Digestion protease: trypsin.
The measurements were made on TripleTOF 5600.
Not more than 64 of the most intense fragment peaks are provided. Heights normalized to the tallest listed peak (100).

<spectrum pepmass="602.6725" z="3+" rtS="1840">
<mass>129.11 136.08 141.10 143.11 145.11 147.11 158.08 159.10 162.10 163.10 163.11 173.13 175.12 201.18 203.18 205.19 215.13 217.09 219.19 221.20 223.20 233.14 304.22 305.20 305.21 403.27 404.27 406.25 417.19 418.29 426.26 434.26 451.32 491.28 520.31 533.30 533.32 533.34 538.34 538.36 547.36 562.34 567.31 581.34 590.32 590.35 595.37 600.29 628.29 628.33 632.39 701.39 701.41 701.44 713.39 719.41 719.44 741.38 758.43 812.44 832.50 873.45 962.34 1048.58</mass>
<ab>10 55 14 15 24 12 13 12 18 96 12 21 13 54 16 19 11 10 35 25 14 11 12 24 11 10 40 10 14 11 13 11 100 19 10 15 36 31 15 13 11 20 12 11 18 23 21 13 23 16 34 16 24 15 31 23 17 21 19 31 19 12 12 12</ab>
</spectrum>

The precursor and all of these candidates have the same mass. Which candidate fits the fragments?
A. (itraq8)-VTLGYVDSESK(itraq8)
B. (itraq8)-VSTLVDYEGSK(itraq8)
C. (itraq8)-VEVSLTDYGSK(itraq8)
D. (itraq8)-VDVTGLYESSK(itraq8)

Best fit: C

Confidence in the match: 0.99
Matched peaks: 451.32 -> y_1, 136.08 -> imm(Y), 404.27 -> b_1, 533.32 -> b_2, 632.39 -> b_3, 701.41 -> b_4-H2O, 719.41 -> b_4, 595.37 -> y_3, 758.43 -> y_4, 832.50 -> b_5, 538.34 -> y_2, 873.45 -> y_5, 1048.58 -> b_7, 305.21 -> intact tag